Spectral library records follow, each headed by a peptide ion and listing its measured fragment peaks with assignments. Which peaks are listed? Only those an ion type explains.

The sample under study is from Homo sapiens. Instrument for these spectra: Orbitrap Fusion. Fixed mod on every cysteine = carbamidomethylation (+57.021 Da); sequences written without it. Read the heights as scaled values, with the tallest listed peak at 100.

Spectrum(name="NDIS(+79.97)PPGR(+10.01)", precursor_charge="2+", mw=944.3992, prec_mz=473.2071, m_z=[185.125, 202.079, 230.074, 253.139, 309.679, 339.197, 343.155, 412.181, 418.231, 436.248, 505.268, 603.243, 618.349], ab=[7, 21, 39, 12, 11, 26, 7, 7, 7, 100, 58, 14, 54], ann=["y_1", "a_2", "b_2", "y_5-98^2+", "y_6-98^2+", "y_3", "b_3", "b_4-98", "y_4-18", "y_4", "y_5-98", "y_5", "y_6-98"])
ID confidence: very high, 99%

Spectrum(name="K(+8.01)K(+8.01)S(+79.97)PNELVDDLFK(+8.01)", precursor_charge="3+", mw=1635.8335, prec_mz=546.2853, m_z=[120.081, 137.116, 155.127, 212.102, 273.225, 302.196, 317.155, 330.131, 341.146, 341.697, 344.147, 381.674, 390.686, 415.280, 443.216, 447.224, 530.309, 611.782, 627.325, 645.337, 682.384, 744.406, 762.338, 780.370, 795.466, 857.489, 893.455, 986.530, 987.540], ab=[36, 31, 30, 7, 9, 57, 10, 19, 7, 14, 23, 10, 11, 28, 15, 7, 32, 6, 7, 88, 16, 100, 9, 19, 9, 19, 10, 7, 8], ann=["imm(F)", "b_2^2+", "y_1", "b_3-17^2+", "b_2", "y_2", "b_5-18^2+", "int. VDD", "int. PNE", "b_6-98^2+", "int. DDL", "b_6-18^2+", "b_6^2+", "y_3", "int. LVDD", "b_7^2+", "y_4", "b_10^2+", "y_5-18", "y_5", "b_6-98", "y_6", "b_6-18", "b_6", "b_7-98", "y_7", "b_7", "y_8", "y_8 M+1"])
ID confidence: very high, 99%

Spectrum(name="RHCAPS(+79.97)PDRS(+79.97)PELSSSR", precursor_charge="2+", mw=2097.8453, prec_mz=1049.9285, m_z=[175.117, 262.148, 294.163, 436.210, 497.233, 525.228, 549.292, 691.299, 757.372, 775.382, 844.399, 1000.924, 1040.905, 1080.463, 1098.475, 1226.473], ab=[2, 2, 2, 2, 2, 4, 2, 9, 2, 8, 2, 100, 4, 3, 5, 2], ann=["y_1", "y_2", "b_2", "y_4", "a_4", "b_4", "y_5", "b_6-98", "y_7-18", "y_7", "y_8-98", "prec-98^2+", "prec-18^2+", "y_9-18", "y_9", "b_10-98"])
ID confidence: very high, 99%

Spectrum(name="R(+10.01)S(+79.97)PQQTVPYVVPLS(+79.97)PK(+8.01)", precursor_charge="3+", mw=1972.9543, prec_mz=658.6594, m_z=[136.074, 137.116, 216.088, 233.129, 252.179, 261.124, 321.200, 334.116, 344.148, 345.686, 360.193, 385.666, 394.671, 459.263, 461.250, 495.301, 531.341, 544.292, 559.229, 629.318, 630.414, 687.290, 728.390, 729.485, 770.328, 788.323, 789.434, 827.454, 869.397, 887.410, 892.543, 989.599, 1087.579], ab=[9, 7, 61, 36, 8, 36, 11, 23, 7, 7, 27, 44, 24, 12, 10, 15, 82, 13, 42, 66, 15, 29, 16, 10, 100, 10, 10, 20, 24, 21, 12, 47, 63], ann=["imm(Y)", "y_1-18", "b_3^2+", "int. PY-28", "y_2", "int. PY", "y_3-98", "b_2", "b_5^2+", "b_6-98^2+", "int. VPY", "b_6-18^2+", "b_6^2+", "int. VPYV", "b_4-98", "y_9-98^2+", "y_5-98", "y_9^2+", "b_4", "y_5", "y_6-98", "b_5", "y_6", "y_7-98", "b_6-18", "b_6", "b_7-98", "y_7", "b_7-18", "b_7", "y_8-98", "y_9-98", "y_9"])
ID confidence: very high, 99%